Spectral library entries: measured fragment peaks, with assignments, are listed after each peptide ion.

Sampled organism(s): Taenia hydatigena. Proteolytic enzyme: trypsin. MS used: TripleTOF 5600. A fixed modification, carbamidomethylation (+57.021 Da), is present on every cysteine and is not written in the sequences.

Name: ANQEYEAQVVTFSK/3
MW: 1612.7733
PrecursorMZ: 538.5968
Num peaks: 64
129.105 12
143.119 28
147.112 12 y1
175.120 12
200.102 13 int. AQ
215.140 10
217.133 11
226.159 10
234.143 20 y2
235.120 12
243.116 16
244.166 30
281.051 14
314.147 14 b3
364.142 12
381.211 28 y3
395.724 11 y7-H2O++
404.145 12
421.165 10
426.161 10 b4-NH3
443.192 14 b4
482.262 44 y4
520.266 10
554.207 10
565.760 15
581.322 100 y5
606.250 22 b5
659.335 16
680.393 86 y6
685.326 15
717.293 12
718.261 15 b6-NH3
735.289 32 b6
768.357 10
770.373 11
788.281 21
790.423 10
791.422 21 y7-NH3
799.444 10
806.327 27 b7
808.453 28 y7
832.373 11
878.429 13
879.499 11 y8
885.328 11
887.375 10
915.426 12
917.358 10 b8-NH3
934.384 25 b8
984.402 13
993.455 16
1031.587 12
1074.487 26
1074.575 28
1074.690 12
1075.524 30
1076.474 42
1227.561 43
1311.615 11
1328.598 23
1425.719 10
1441.687 69
1442.727 18
1594.822 15
Confidence: confident, 98%

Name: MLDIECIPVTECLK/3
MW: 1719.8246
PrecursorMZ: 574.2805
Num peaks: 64
120.083 9
129.104 9 y1-H2O
130.081 7
133.044 9 imm(C(cam))
136.078 7
169.137 6
175.118 7
201.122 16
213.125 7
229.113 6
232.126 7
241.117 11
243.139 6
245.135 6 b2
290.081 10
295.185 6
312.155 27
331.128 7
358.167 8
360.166 10 b3
361.163 7
403.181 7
409.204 7
420.224 10 y3
427.227 6
473.266 7
492.295 8
494.262 8
504.222 7
514.274 6
531.281 6
557.293 6
560.351 9
587.231 6
589.340 13
602.285 15 b5
609.334 15
617.321 6
631.261 6
649.228 8
650.289 9
650.313 22 y5
671.291 9
706.334 11
716.448 11
723.356 19
723.389 6
724.392 10
733.391 9
737.359 6
749.384 12 y6
762.306 14 b6
762.335 7
828.432 8 y7-H2O
835.386 14
835.404 10
836.460 19
846.429 100
846.436 18 y7
847.416 17
864.428 13
875.387 9 b7
898.527 9
948.471 15
Confidence: confident, 99%

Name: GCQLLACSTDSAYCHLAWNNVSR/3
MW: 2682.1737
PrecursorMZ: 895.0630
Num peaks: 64
101.073 24
133.047 9
201.033 13
214.158 15
218.060 42 b2
235.088 12
242.150 15 int. QL
255.108 16
262.148 13 y2
286.111 12
289.098 18 int. CQ
338.209 19
346.118 63 b3
355.236 12
395.232 9
412.257 10
414.187 12
415.178 11
431.209 17
442.173 12 b4-NH3
459.199 54 b4
475.266 18 y4
485.216 9
527.261 13
555.253 18 b5-NH3
572.285 30 b5
589.300 42 y5
643.312 11
643.332 12 b6
775.383 66 y6
803.339 16 b7
829.392 10 y7-NH3
846.393 37
846.413 94 y7
846.451 24
959.498 52 y8
959.521 15
1012.431 10 y17-NH3++
1021.407 15
1056.448 100 y18++
1056.966 33
1096.538 22
1096.573 46 y9
1112.971 25
1113.004 21 y19++
1113.491 35
1169.558 10 y20++
1170.011 10
1170.530 12
1256.598 37 y10
1257.572 16
1266.488 12
1419.616 14
1419.652 35 y11
1490.679 18 y12
1577.712 24 y13
1880.770 9
1880.837 28 y16
2040.856 67 y17
2207.956 11 y19-NH3
2448.114 11 y21-H2O
2450.076 10
2466.110 11 y21
2684.162 14
Confidence: confident, 99%

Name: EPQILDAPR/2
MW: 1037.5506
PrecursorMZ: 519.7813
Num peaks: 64
101.073 4
175.119 5 y1
181.098 5
191.081 4
196.145 4
197.128 6
199.109 1 a2
207.106 2
208.109 2
209.091 9 b2-H2O
214.155 7 int. QI-CO
226.120 4 int. PQ
229.115 1
229.128 2
242.147 2 int. QI
254.158 2 y2-H2O
255.146 12 y2-NH3
272.170 14 y2
281.051 6
282.050 3
307.186 2
319.136 2
326.183 3 y3-NH3
327.969 1
336.094 2
337.150 73 b3-H2O
338.143 2
339.204 1 int. PQI
343.208 48 y3
405.209 2
406.732 3 y7++
407.219 1
416.043 2
422.240 24
440.228 1 y4-H2O
441.197 2
450.234 24 b4-H2O
451.253 2
453.236 2
458.236 52 y4
459.260 2
468.245 2 b4
554.299 2 y5-NH3
563.315 7 b5-H2O
563.334 2
571.317 100 y5
581.306 2
678.342 2 b6-H2O
683.397 1
684.377 6
684.400 25 y6
684.421 6
749.380 3 b7-H2O
794.437 6
794.442 1 y7-H2O
794.467 5
795.430 9 y7-NH3
812.461 16 y7
813.438 2
909.507 3 y8
1020.557 4
1038.474 2
1038.551 17 precursor
1039.587 3
Confidence: confident, 99%

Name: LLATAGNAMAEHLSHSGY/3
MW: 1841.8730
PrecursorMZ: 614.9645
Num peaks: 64
110.072 7 imm(H)
155.081 5 int. AT-H2O
173.092 4 int. AT
199.180 48 a2
225.095 6
226.114 4
227.176 39 b2
243.108 6 int. AGN
298.206 5
309.122 4
314.147 5 int. AGNA
352.155 5
387.194 4
397.194 4
398.164 4
445.179 5 y4-H2O
463.189 7 y4
463.211 4
486.227 4
498.261 4
550.225 13 y5
582.269 5 b12-NH3++
599.318 4
606.775 4
653.339 7
663.300 7 y6
718.321 4
746.315 4
764.348 5 y15-H2O++
773.868 4
782.326 4
799.846 10 y16-H2O++
800.355 20 y16-NH3++
800.381 5 y7
808.901 5
824.369 4
859.481 6
911.387 4 y8-H2O
929.384 5
932.391 7
1000.455 15 y9
1001.435 8
1067.481 4
1131.470 19
1131.475 5 y10
1131.503 5
1131.532 5
1154.523 4
1202.521 4 y11
1202.545 10
1229.524 6
1229.652 17
1373.578 19
1373.591 9 y13
1426.606 5 y14-H2O
1444.599 13
1444.626 4 y14
1444.638 19
1545.666 26 y15
1581.674 4
1598.706 4 y16-H2O
1616.705 100 y16
1729.805 9 y17
1824.869 10
Confidence: confident, 99%